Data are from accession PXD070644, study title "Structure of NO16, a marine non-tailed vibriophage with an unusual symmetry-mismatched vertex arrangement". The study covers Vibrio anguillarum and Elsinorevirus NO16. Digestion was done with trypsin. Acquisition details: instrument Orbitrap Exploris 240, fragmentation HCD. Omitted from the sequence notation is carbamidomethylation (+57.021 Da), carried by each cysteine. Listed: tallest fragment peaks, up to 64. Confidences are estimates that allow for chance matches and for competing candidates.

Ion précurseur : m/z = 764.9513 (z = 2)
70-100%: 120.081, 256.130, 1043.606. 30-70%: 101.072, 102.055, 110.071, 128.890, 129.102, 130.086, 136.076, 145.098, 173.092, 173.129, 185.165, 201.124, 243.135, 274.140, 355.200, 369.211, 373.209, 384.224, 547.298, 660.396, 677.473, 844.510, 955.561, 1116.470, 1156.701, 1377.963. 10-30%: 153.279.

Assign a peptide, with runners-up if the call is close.
TATVLAQAIITEGLK, probability 99%

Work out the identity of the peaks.
immonium Q (101.072); immonium E (102.055); y1-18 (129.102); y1-17 (130.086); a2 (145.098); b2 (173.092); internal TV-28 (173.129); internal TV (201.124); b3-18 (256.130); b3 (274.140); b4-18 (355.200); b4 (373.209); internal LAQA (384.224); y5 (547.298); y6 (660.396); y8 (844.510); y9-17 (955.561); y10 (1043.606); y11 (1156.701)